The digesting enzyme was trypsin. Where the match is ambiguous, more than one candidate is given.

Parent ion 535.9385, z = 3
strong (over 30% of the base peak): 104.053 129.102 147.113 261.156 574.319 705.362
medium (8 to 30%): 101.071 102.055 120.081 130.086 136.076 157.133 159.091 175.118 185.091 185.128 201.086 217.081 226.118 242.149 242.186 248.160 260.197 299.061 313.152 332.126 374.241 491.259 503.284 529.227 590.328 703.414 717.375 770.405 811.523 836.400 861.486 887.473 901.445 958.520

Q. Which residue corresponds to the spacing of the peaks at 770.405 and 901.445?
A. Subtraction gives 131.040, which matches the residue mass of methionine (M) (131.040).

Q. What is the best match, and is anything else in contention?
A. KLPSQSEMMAEINK 99%

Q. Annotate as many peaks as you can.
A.
| m/z | ion |
|---|---|
| 147.11 | y1 |
| 261.16 | y2 |
| 374.24 | y3 |
| 503.28 | y4 |
| 574.32 | y5 |
| 705.36 | y6 |
| 836.40 | y7 |
| 242.19 | b2 |
| 770.41 | b7 |
| 901.45 | b8 |
| 129.10 | y1-H2O |
| 130.09 | y1-NH3 |
| 185.09 | int(PS) |
| 201.09 | int(AE) |
| 217.08 | int(SE) |
| 313.15 | int(PSQ) |
| 332.13 | int(MAE) |
| 529.23 | int(PSQSE) |
| 101.07 | immonium Q |
| 102.06 | immonium E |
| 104.05 | immonium M |